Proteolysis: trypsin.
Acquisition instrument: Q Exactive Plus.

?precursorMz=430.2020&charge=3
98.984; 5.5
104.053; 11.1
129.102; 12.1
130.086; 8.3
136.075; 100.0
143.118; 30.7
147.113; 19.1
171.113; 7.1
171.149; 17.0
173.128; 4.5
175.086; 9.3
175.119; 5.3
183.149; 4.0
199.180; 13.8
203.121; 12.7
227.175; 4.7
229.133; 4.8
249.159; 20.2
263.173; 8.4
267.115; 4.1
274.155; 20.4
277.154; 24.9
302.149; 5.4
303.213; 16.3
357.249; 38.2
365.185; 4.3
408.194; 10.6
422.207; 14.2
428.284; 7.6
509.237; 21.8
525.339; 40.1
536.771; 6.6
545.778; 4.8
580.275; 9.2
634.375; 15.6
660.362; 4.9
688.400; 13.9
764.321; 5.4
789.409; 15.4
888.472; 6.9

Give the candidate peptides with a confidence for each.
LYMVSDASGSMK (99%)

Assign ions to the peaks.
imm. M 104.053
y1-H2O 129.102
y1-NH3 130.086
imm. Y 136.075
y1 147.113
a2 249.159
b2 277.154
y3 365.185
b3 408.194
y4 422.207
y5 509.237
y6 580.275
y8-H2O 764.321
Likely also present: GLYPAPLK [z=2] - b2 171.113, y3 357.249, y4 428.284, y5 525.339, y6 688.400